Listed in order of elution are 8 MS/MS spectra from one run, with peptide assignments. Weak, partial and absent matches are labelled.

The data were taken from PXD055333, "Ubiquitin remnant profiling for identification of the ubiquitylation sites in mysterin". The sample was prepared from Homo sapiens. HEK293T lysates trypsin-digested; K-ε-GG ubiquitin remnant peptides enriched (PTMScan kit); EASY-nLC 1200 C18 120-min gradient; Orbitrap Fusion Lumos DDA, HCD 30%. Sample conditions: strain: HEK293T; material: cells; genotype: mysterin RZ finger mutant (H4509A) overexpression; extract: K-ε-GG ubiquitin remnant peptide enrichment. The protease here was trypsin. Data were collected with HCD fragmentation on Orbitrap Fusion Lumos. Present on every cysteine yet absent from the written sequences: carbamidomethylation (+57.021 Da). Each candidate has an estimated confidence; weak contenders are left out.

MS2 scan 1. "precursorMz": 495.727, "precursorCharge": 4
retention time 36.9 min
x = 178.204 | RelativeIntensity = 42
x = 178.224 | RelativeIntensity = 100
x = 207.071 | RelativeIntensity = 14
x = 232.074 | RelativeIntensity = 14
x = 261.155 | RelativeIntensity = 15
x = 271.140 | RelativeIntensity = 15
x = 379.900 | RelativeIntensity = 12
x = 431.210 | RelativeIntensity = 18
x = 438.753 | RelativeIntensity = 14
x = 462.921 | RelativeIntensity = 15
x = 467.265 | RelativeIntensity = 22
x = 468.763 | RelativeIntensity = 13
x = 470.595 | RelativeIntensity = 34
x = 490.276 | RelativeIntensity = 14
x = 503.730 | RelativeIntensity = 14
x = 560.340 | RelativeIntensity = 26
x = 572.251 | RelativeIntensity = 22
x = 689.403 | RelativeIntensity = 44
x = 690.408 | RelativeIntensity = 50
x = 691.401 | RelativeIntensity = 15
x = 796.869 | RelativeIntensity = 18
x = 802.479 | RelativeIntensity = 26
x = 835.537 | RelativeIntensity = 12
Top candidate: ACVK[GG]TYHYHCGVQDK (50%); or ACVKTYHYHCGVQDK[GG] (10%); or something unlisted (40%)
Fragment matches, assuming the first: y8 2+ at 503.730, y9 2+ at 572.251, b2 at 232.074

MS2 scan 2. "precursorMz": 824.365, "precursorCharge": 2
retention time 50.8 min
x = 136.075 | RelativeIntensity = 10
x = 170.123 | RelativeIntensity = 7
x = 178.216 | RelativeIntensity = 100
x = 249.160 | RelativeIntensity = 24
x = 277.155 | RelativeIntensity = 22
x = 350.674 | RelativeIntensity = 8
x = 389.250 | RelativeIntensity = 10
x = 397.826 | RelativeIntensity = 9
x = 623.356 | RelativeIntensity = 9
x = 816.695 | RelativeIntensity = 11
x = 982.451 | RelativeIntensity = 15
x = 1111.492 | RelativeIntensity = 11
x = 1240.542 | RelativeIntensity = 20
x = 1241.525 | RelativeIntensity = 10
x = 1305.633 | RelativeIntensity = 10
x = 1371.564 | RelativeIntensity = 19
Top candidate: YLMEEDEDAYK[GG]K (90%); or YLMEEDEDAYKK[GG] (5%)
Bond coverage: 6 of 11
Fragment matches, assuming the first: y2 at 389.250, y4 at 623.356, y7 at 982.451, y8 at 1111.492, y9 at 1240.542, y10 at 1371.564, b2 at 277.155, a2 at 249.160, imm(Y) at 136.075

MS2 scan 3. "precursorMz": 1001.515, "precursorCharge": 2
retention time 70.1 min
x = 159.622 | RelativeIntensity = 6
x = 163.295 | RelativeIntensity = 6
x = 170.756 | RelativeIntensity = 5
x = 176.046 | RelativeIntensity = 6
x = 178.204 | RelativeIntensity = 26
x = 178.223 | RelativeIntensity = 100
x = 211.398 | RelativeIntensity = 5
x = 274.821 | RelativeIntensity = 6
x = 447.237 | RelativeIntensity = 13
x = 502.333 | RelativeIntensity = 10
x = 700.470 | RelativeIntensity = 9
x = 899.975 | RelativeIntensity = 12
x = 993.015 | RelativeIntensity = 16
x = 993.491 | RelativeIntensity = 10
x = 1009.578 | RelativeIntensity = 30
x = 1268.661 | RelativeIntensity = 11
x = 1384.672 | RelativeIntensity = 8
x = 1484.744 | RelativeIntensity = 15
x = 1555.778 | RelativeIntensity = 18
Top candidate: GFK[GG]ATDCVGHDVVTLLR (90%)
Bond coverage: 6 of 16
Fragment matches: y4 at 502.333, y6 at 700.470, y9 at 1009.578, y11 at 1268.661, y13 at 1484.744, y14 at 1555.778, b3 at 447.237

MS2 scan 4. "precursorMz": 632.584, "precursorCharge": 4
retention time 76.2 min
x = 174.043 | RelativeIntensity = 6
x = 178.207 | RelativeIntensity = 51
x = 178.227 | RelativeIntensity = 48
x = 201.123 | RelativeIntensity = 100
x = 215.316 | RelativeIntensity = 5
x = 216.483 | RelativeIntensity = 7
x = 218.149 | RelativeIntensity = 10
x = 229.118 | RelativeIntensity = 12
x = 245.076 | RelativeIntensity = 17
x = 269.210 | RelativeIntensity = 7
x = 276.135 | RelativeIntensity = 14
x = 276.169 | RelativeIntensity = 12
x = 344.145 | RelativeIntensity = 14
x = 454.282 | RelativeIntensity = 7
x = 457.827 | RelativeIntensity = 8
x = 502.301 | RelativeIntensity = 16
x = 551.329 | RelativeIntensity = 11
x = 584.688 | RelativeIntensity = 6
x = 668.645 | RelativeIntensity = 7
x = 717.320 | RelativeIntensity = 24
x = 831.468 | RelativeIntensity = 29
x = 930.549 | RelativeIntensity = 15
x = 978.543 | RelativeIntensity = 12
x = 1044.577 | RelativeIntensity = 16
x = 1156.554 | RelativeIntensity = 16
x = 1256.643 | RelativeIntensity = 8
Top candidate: DLDEVLQTHSVFVNVSK[GG]GQVAK (90%)
Bond coverage: 8 of 21
Fragment matches: y2 at 218.149, y5 at 502.301, y7 at 831.468, y8 at 930.549, y9 at 1044.577, y17 2+ at 978.543, b2 at 229.118, b3 at 344.145, a2 at 201.123, int DE at 245.076

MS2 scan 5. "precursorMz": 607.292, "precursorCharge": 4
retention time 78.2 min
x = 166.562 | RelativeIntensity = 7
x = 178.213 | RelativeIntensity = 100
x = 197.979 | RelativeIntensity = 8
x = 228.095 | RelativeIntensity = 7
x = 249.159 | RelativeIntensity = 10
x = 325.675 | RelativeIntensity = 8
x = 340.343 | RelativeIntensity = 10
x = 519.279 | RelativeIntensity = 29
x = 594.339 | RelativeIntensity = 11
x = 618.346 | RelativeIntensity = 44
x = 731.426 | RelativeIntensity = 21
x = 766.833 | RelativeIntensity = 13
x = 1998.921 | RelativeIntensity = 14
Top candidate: EGHVK[GG]MCDFGISGYLVDSVAK (60%); or something unlisted (40%)
Fragment matches: y5 at 519.279, y6 at 618.346, y7 at 731.426, b13 2+ at 766.833

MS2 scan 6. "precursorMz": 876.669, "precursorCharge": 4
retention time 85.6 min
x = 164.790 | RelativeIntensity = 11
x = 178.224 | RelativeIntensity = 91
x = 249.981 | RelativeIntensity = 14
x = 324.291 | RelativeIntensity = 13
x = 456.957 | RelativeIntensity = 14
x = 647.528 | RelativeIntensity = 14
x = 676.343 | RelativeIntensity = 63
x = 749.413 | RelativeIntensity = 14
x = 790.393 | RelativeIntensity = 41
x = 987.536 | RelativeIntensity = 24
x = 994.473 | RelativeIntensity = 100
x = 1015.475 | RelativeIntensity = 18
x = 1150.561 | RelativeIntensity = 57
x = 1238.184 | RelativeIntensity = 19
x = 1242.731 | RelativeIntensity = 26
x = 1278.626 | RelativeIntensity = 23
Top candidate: GKGEDSTLASSMGEATNSK[GG]FLQGVGFNPFQER (45%); or GK[GG]GEDSTLASSMGEATNSKFLQGVGFNPFQER (10%); or something unlisted (45%)
Fragment matches, assuming the first: y5 at 676.343, y6 at 790.393, y8 at 994.473, y10 at 1150.561, y11 at 1278.626, b11-H2O at 1015.475

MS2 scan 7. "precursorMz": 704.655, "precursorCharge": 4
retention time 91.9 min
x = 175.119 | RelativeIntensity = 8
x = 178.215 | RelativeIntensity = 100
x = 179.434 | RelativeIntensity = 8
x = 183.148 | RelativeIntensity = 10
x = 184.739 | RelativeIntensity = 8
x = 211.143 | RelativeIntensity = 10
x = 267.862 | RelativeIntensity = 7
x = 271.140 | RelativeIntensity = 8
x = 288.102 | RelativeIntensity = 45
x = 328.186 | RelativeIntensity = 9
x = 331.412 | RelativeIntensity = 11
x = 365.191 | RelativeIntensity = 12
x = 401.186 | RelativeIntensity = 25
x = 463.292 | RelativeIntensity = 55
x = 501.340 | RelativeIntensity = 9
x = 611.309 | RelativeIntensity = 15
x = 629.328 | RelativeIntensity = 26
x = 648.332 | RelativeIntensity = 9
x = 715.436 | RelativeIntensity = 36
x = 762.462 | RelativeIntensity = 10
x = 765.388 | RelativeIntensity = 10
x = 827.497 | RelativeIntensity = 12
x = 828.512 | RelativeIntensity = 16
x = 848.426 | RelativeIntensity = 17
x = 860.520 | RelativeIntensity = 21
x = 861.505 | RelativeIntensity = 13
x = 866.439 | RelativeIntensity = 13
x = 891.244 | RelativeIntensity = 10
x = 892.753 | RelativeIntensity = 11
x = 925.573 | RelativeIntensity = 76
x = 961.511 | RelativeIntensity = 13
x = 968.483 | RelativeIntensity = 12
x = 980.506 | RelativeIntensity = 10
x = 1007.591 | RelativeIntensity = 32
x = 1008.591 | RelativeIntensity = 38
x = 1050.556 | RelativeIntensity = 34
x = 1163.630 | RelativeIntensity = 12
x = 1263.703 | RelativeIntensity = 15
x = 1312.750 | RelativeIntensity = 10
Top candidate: VQHITDATLAIVK[GG]GETVPLDVLQIK (90%)
Bond coverage: 9 of 24
Fragment matches: y4 at 501.340, y6 at 715.436, y7 at 828.512, y8 at 925.573, y8 2+ at 463.292, b3 at 365.191, b7 at 765.388, b8 at 866.439, b10 at 1050.556, b11 at 1163.630, b8-H2O at 848.426, b9-H2O at 961.511, int LDV at 328.186

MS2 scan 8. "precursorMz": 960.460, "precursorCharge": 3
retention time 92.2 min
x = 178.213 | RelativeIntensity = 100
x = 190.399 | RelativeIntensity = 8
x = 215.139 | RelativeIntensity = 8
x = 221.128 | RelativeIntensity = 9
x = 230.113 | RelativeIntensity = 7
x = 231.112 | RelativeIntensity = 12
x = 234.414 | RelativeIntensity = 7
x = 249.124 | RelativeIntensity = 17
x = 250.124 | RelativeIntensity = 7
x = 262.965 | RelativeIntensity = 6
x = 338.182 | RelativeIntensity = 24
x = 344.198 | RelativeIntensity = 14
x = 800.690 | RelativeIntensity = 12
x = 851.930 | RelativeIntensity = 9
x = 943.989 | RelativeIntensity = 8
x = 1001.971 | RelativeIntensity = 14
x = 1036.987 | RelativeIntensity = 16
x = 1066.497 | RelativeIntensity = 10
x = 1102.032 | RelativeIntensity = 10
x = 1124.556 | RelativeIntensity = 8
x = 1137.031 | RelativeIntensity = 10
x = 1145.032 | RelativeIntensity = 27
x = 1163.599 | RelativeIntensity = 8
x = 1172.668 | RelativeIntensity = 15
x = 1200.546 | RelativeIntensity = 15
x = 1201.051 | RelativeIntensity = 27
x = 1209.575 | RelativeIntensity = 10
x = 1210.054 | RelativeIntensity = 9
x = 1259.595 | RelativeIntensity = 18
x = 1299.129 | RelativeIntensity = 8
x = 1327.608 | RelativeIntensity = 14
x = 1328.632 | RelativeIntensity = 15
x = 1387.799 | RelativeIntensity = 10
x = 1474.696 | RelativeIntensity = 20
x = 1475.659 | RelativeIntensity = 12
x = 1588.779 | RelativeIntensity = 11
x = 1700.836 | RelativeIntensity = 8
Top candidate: FTLTQSEADADILFNFSHFK[GG]DYR (90%)
Bond coverage: 9 of 22
Fragment matches: y2 at 338.182, y7 at 1066.497, y9 at 1327.608, y10 at 1474.696, y12 at 1700.836, y16 2+ at 1036.987, y18 2+ at 1145.032, y20 2+ at 1259.595, b2 at 249.124, y19-NH3 2+ at 1200.546, b2-H2O at 231.112, b3-H2O at 344.198, a2 at 221.128, y19-NH3 2+ iso1 at 1201.051